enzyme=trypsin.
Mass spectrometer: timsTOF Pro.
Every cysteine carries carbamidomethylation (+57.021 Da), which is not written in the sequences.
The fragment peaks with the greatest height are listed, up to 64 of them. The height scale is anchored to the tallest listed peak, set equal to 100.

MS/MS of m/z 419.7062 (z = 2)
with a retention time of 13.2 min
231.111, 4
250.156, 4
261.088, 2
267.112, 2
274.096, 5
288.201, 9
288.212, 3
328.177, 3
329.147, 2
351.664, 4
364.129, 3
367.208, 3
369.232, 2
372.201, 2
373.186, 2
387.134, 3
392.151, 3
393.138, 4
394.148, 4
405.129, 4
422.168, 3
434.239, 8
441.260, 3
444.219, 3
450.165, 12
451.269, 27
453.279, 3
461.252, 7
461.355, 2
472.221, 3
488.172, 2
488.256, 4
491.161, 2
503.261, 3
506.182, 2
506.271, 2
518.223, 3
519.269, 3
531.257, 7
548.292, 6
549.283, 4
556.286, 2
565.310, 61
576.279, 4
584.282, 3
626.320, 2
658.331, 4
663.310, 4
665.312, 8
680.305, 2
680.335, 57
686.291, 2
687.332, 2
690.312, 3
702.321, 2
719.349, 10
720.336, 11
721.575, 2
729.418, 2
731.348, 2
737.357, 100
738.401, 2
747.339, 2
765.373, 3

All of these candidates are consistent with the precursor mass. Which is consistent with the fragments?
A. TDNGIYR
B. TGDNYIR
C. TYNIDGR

Selected: B, TGDNYIR. b and y ions matched: 2 for A, 5 for B and 1 for C.

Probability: 0.99
Fragment assignments: 737.357 (y6+), 565.310 (y4+), 680.335 (y5+), 451.269 (y3+), 720.336 (y6-NH3+), 719.349 (y6-H2O+), 288.201 (y2+), 434.239 (y3-NH3+), 663.310 (y5-NH3+), 393.138 (int(DNY))